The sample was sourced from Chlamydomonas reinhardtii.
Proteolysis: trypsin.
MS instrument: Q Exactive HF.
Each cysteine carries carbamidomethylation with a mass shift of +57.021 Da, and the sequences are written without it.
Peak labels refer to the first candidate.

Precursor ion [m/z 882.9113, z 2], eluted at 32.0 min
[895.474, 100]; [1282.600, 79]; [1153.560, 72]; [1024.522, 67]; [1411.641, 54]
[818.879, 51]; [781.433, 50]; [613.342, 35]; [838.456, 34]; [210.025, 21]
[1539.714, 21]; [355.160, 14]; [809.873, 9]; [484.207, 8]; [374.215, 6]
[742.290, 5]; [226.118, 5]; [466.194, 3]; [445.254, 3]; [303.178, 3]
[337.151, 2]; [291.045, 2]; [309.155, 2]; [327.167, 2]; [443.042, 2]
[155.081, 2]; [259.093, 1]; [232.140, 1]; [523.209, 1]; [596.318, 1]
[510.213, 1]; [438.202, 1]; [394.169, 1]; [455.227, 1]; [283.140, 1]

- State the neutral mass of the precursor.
  1763.808 Da [(m/z − 1.00728) × 2].

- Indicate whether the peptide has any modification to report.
  No reportable modification.

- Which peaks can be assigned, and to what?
  y2 +GR (232.140), y3 +A (303.178), y4 +A (374.215), y5 +A (445.254), y7 +PA (613.342), y9 +PA (781.433), y10 +G (838.456), y11 +G (895.474), y12 +E (1024.522), y13 +E (1153.560), y14 +E (1282.600), y15 +E (1411.641), y17 +GA (1539.714), y18++ +P (818.879), b3 +GAP (226.118), b4 +G (283.140), y7-NH3 (596.318), y18-H2O++ (809.873), int PG (155.081), int EE (259.093), int PGAE (355.160), int PGAEE (484.207)

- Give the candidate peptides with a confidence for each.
  GAPGAEEEEGGPAPAAAAGR
Confidence: 0.99

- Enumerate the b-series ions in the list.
  b3 and b4.

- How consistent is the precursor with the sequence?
  +0.3 ppm, based on a calculated m/z of 882.9110.